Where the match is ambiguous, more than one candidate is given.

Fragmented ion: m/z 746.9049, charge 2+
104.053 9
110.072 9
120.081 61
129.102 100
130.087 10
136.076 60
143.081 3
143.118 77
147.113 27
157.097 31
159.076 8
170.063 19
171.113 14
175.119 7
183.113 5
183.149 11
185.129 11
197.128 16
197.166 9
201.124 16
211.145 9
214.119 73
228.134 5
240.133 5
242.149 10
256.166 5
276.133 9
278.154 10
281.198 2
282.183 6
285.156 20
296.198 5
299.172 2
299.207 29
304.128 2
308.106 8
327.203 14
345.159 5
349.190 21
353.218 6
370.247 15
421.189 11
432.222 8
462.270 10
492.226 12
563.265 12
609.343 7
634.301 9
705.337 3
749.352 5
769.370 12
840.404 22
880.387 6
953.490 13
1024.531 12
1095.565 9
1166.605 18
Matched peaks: 147.113 y1; 278.154 y2; 349.190 y3; 462.270 y4; 609.343 y5; 769.370 y6; 840.404 y7; 953.490 y8; 1024.531 y9; 1095.565 y10; 1166.605 y11; 157.097 b2; 214.119 b3; 327.203 b4; 130.087 y1-NH3; 129.102 a2; 299.207 a4; 143.081 internal-AA; 143.118 internal-GI-CO; 171.113 internal-GI; 185.129 internal-IA; 242.149 internal-GIA; 256.166 internal-IAA; 308.106 internal-C[Carbamidomethyl]F; 345.159 internal-LAC[Carbamidomethyl]; 421.189 internal-C[Carbamidomethyl]FI; 492.226 internal-LAC[Carbamidomethyl]F; 104.053 imm M; 120.081 imm F
Peptide: GVGIAAALAC[Carbamidomethyl]FIAMK (confidence 99%)
Formula: C67H113N17O17S2 | Error: +0.7 ppm | Residues the ladder does not order: G1-V2

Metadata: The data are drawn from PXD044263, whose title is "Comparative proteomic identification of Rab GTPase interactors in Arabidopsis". Sample origin: Arabidopsis thaliana. The sample: strain: Col-0; material: roots; treatment: naphthyl acetic acid; dose: 5 µM; time: 3 days after treatment (17 days growth); medium: 0.3x Murashige and Skoog, 1% sucrose, liquid; extract: anti-GFP co-immunoprecipitation of crosslinked microsomes. The digest was prepared with trypsin. Instrument | Q Exactive.